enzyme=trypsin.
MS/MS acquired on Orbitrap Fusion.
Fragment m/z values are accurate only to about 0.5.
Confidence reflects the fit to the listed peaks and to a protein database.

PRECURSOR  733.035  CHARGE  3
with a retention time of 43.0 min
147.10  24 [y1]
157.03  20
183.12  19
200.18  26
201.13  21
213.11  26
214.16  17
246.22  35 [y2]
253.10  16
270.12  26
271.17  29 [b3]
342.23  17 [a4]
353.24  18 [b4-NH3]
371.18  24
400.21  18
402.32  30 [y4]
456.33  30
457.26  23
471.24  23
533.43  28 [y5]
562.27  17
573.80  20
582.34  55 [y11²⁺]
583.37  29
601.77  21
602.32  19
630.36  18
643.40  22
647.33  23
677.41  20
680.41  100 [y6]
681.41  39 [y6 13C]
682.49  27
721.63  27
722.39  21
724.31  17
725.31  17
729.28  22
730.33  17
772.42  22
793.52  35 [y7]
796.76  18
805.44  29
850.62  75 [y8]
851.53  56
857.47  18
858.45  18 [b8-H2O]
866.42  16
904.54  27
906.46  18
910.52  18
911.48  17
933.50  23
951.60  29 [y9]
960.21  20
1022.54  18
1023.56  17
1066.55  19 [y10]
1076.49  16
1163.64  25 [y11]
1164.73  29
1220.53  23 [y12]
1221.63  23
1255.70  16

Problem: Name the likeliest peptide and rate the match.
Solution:
#1 VNGVEFTETGPDTGIFMGVVK 99%

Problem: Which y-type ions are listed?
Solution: y1, y2, y4, y5, y6, y7, y8, y9, y10, y11 and y12.

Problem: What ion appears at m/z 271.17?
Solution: It is b3 at m/z 271.17: the first 3 residues (VNG), charge 1+.